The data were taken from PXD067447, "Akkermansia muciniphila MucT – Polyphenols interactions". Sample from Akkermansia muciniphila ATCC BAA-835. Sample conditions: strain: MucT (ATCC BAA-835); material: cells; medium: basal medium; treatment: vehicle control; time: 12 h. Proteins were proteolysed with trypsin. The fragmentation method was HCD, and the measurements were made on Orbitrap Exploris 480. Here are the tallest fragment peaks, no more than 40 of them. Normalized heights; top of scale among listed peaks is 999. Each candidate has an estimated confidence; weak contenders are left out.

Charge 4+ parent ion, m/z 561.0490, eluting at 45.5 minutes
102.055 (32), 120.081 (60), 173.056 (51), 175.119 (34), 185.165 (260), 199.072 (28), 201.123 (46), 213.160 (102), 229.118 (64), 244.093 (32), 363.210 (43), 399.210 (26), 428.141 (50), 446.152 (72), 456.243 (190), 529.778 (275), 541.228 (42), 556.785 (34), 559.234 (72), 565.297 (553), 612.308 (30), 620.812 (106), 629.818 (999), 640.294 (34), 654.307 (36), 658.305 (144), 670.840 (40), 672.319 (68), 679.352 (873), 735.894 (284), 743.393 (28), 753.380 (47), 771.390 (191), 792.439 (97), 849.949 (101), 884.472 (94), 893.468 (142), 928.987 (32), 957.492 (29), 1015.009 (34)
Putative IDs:
- VLN[Deamidated]GASDLLVEAFGEIGRHSR [0.98]
Matched intensity: 93%
Cleavages seen: 14 of 20
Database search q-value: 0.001
Protein match: Endoribonuclease L-PSP (Amuc_1705, B2UMG7)
Position in protein: 112-132
What each peak is:
mz,ion
102.055,E immonium
120.081,F immonium
173.056,N[Deamidated]G internal
175.119,y1
185.165,a2
201.123,LN[Deamidated]-CO internal
213.160,b2
229.118,LN[Deamidated] internal
244.093,N[Deamidated]GA internal
363.210,y6^2
399.210,y3
456.243,b5
529.778,y9^2
556.785,prec-NH3^4
565.297,y10^2
620.812,y11-H2O^2
629.818,y11^2
640.294,b7-H2O
658.305,b7
670.840,y12-NH3^2
679.352,y12^2
735.894,y13^2
743.393,a8
753.380,b8-H2O
771.390,b8
792.439,y14^2
849.949,y15^2
884.472,b9
893.468,y16^2
928.987,y17^2
957.492,y18^2
1015.009,y19^2